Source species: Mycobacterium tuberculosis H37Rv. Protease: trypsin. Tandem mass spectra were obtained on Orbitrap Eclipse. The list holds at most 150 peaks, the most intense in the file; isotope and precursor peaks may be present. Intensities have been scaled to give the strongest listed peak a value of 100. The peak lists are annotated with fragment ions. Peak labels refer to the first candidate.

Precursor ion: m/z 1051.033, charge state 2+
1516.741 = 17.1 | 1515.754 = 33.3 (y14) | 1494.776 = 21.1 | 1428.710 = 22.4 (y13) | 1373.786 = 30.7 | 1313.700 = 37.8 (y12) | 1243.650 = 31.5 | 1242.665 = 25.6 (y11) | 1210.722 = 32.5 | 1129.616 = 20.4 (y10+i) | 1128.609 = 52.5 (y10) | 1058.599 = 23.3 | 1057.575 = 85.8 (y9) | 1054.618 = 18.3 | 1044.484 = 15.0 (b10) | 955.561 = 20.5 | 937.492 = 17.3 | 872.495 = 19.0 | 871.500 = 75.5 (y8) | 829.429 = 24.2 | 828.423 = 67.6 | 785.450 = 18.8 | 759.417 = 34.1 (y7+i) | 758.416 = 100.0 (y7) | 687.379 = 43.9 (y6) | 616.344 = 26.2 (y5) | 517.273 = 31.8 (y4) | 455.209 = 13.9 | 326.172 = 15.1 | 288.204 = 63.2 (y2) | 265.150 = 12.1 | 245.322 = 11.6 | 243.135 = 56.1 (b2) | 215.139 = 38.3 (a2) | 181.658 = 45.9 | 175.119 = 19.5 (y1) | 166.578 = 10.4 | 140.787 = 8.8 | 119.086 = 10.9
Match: LELTESDANAWIAAVNDLR
Probability: 0.99
Monoisotopic mass: 2100.0487 Da
Backbone bonds with an ion: 14 of 18
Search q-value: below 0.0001
Source protein: Oxidative stress regulator AosR (aosR, P9WM25)
Location: 152-170
Order taken from the database: L1-E2, L3-E5, N16-D17
Probably co-isolated: ANDVDTIYGVVGIPITDLAR/2 at m/z 1051.57, with y7 = 785.450, y9 = 955.561, y12 = 1210.722, y13 = 1373.786